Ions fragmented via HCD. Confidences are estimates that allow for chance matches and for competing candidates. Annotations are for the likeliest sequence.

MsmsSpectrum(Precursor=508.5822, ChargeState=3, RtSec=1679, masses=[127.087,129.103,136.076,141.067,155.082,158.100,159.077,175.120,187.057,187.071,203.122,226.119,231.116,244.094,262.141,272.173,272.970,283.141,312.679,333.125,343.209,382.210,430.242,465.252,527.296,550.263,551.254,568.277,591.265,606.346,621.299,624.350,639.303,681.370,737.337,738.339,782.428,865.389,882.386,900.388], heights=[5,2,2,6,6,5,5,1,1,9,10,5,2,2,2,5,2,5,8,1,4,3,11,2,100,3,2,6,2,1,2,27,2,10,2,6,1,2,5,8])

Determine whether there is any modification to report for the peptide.
Yes: carbamidomethylation on C7.

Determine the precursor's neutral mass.
Neutral mass = 3 × (m/z − 1.00728) = 1522.725 Da.

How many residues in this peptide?
The peptide is 15 residues long.

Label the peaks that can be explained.
175.12 [y1 +R]; 272.17 [y2 +P]; 343.21 [y3 +A]; 430.24 [y4 +S]; 527.30 [y5 +P]; 624.35 [y6 +P]; 312.68 [y6++]; 681.37 [y7 +G]; 187.07 [b2 +EG]; 900.39 [b9]; 882.39 [b9-H2O]; 159.08 [a2]; 127.09 [int GP-CO]; 155.08 [int GP]; 226.12 [int PQ]; 283.14 [int GPQ]; 333.13 [int AC[Carbamidomethyl]T]; 382.21 [int GPQV]

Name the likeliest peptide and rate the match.
EGPQVAC[Carbamidomethyl]TGPPSAPR (prob. 0.99)

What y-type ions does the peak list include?
y1, y2, y3, y4, y5, y6 and y7.

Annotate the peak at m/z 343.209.
Assignment for m/z 343.209: y3, i.e. the last 3 residues (APR), charge 1+.

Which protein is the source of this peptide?
Ephrin type-A receptor 1 (EPHA1, P21709), residues 323 to 337.

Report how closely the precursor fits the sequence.
By calculation the m/z is 508.5806, which means an error of +3.2 ppm.